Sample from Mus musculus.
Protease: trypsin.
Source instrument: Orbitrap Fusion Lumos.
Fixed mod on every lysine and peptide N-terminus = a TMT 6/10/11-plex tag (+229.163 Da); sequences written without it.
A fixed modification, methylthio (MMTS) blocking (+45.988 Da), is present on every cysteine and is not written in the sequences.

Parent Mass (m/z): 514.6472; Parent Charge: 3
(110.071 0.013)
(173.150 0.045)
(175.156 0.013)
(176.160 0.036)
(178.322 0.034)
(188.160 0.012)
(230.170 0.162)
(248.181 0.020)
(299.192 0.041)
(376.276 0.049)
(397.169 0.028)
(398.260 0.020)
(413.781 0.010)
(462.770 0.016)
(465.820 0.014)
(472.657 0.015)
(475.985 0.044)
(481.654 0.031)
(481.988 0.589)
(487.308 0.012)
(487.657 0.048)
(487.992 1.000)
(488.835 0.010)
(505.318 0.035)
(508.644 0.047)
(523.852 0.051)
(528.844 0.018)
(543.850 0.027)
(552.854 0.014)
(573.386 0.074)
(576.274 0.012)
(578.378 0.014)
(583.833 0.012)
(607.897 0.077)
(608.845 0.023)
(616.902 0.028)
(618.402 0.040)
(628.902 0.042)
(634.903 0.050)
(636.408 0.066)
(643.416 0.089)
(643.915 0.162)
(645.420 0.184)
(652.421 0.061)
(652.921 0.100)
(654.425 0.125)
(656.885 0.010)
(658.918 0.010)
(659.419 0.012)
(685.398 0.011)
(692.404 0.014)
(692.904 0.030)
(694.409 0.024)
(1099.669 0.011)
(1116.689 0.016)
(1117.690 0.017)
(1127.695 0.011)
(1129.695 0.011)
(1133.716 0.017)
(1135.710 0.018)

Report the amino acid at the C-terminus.
That is lysine (K).

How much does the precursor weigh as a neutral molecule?
1540.920 Da, calculated as (m/z − 1.00728) × 3.

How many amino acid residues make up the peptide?
7 residues.

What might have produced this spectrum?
{"S(ph)VAKLEK": "almost certain"}

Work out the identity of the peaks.
230.170 -> cleaved tag, 376.276 -> y1, 397.169 -> b1, 398.260 -> b2-H3PO4, 413.781 -> b4-H3PO4 2+, 462.770 -> b4 2+, 481.988 -> p-H3PO4 3+, 487.308 -> y2-H2O, 505.318 -> y2, 508.644 -> p-H2O 3+, 523.852 -> y5 2+, 573.386 -> y6 2+, 583.833 -> b6 2+, 618.402 -> y3

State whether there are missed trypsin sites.
1 (after K4).

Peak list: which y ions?
y1, y2, y3, y5 and y6.

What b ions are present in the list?
b1, b4 and b6.

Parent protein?
Tropomyosin beta chain (Tpm2, P58774), residues 245 to 251; it is shared, with other genes numbering 2.